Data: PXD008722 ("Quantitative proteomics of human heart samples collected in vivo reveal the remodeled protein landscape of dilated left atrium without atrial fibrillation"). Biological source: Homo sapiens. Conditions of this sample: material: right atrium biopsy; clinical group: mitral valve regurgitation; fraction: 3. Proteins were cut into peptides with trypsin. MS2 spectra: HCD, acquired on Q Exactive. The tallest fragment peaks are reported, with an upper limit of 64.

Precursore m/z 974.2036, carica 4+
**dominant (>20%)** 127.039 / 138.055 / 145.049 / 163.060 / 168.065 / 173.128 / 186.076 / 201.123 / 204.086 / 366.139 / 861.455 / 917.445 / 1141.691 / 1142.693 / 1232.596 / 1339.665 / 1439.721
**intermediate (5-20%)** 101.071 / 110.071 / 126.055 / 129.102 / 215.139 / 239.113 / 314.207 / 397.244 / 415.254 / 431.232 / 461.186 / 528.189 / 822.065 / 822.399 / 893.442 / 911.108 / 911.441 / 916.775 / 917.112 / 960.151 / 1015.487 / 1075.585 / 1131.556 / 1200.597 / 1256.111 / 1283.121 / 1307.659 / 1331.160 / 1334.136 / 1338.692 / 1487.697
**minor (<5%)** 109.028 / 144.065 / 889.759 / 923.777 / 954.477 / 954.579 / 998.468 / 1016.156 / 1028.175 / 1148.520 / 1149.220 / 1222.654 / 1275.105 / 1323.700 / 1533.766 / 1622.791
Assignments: no ion series assigned
Match: unassigned
Precursor neutral mass: 3892.785 Da